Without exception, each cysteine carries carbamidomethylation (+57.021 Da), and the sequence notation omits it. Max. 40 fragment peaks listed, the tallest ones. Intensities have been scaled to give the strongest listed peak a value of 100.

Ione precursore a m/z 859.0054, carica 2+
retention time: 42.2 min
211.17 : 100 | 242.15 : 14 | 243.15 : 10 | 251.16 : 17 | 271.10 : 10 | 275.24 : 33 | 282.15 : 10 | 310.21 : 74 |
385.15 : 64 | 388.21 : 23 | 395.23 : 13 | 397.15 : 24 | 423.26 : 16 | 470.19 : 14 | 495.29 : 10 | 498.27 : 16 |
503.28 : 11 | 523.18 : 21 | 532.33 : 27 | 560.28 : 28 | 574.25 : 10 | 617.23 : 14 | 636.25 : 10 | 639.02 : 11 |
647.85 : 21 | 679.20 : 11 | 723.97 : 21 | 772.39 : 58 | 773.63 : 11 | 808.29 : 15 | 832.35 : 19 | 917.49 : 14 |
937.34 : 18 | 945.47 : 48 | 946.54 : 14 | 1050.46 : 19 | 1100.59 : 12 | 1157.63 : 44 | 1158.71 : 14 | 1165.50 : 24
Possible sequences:
#1 PLVLHGGTGIPTADIKK, 0.99
Calculated monoisotopic mass: 1715.9934 Da
Backbone bonds with an ion: 11 of 16
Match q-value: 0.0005
Protein: Probable fructose-bisphosphate aldolase (fbaA, P13243)
Observed mass: 1715.996 Da
Residues whose order the peaks leave open: P1-L2, G7-G9, P11-T12
Fragment annotation:
211.17 : 100 [b2] | 242.15 : 14 [?] | 243.15 : 10 [?] | 251.16 : 17 [?] | 271.10 : 10 [?] | 275.24 : 33 [y2] | 282.15 : 10 [a3] | 310.21 : 74 [b3] |
385.15 : 64 [?] | 388.21 : 23 [y3] | 395.23 : 13 [a4] | 397.15 : 24 [?] | 423.26 : 16 [b4] | 470.19 : 14 [?] | 495.29 : 10 [?] | 498.27 : 16 [?] |
503.28 : 11 [y4] | 523.18 : 21 [?] | 532.33 : 27 [a5] | 560.28 : 28 [b5] | 574.25 : 10 [y5] | 617.23 : 14 [b6] | 636.25 : 10 [?] | 639.02 : 11 [?] |
647.85 : 21 [y13++] | 679.20 : 11 [?] | 723.97 : 21 [?] | 772.39 : 58 [y7] | 773.63 : 11 [?] | 808.29 : 15 [?] | 832.35 : 19 [b9] | 917.49 : 14 [a10] |
937.34 : 18 [?] | 945.47 : 48 [b10] | 946.54 : 14 [b10 isotope] | 1050.46 : 19 [?] | 1100.59 : 12 [y11] | 1157.63 : 44 [y12] | 1158.71 : 14 [y12 isotope] | 1165.50 : 24 [?]

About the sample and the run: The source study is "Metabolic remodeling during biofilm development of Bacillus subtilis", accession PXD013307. This sample is of Bacillus subtilis subsp. subtilis NCIB 3610 = ATCC 6051 = DSM 10 origin. Sample details: strain: NCIB 3610; material: pellicle biofilm cells; time: 32 h. Proteins were proteolysed with trypsin. MS/MS fragmentation: HCD. Fragment m/z values are accurate only to about 0.5.